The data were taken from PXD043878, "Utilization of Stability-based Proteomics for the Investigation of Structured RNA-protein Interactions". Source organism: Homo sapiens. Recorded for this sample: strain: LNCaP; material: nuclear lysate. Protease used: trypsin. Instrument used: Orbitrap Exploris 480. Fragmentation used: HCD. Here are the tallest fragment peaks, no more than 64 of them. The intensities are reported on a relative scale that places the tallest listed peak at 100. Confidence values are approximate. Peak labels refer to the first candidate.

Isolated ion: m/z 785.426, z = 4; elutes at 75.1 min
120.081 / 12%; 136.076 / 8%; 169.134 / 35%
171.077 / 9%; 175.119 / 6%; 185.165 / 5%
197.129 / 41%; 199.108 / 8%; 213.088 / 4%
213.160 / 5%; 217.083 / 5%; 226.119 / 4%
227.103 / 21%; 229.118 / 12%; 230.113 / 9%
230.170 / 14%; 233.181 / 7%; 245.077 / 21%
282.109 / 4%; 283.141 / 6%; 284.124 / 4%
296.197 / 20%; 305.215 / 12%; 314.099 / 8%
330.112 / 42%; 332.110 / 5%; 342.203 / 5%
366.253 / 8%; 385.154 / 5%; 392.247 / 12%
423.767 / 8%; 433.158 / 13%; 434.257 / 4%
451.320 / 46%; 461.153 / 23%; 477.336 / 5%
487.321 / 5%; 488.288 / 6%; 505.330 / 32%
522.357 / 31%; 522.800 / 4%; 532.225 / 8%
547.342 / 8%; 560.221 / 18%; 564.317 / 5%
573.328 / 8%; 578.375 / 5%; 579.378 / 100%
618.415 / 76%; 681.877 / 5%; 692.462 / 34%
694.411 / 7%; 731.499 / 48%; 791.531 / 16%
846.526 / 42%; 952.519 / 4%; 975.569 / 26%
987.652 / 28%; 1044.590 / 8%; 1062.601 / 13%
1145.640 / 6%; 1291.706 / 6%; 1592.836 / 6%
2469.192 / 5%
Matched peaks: 169.134 [int(VP-CO)], 185.165 [int(VL-CO)], 197.129 [int(VP)], 199.108 [int(EP-CO)], 213.160 [int(VL)], 217.083 [int(ES)], 227.103 [int(EP)], 229.118 [int(ID)], 230.113 [int(TQ)], 245.077 [int(DE)], 296.197 [int(VPV)], 305.215 [tag ion], 314.099 [int(DES-H2O)], 330.112 [int(PEC)], 332.110 [int(DES)], 342.203 [int(LID)], 392.247 [b1], 433.158 [int(DEST)], 451.320 [y1], 461.153 [int(PECM)], 477.336 [a2], 487.321 [b2-H2O], 505.330 [b2], 522.357 [y2], 560.221 [int(PECMV)], 579.378 [y3], 618.415 [b3], 692.462 [y4], 731.499 [b4], 791.531 [y5], 846.526 [b5], 975.569 [b6], 987.652 [y7], 1044.590 [b7-H2O], 1062.601 [b7], 1145.640 [b8-H2O], 1291.706 [b9], 1592.836 [b12]
Candidate sequences:
1) (tmtpro)-SILIDESTQATEPECMVPVVLGAK(tmtpro) (0.99)
Modified residues: a TMTpro tag on the N-terminus and a TMTpro tag on K24; Share of listed intensity explained: 83%; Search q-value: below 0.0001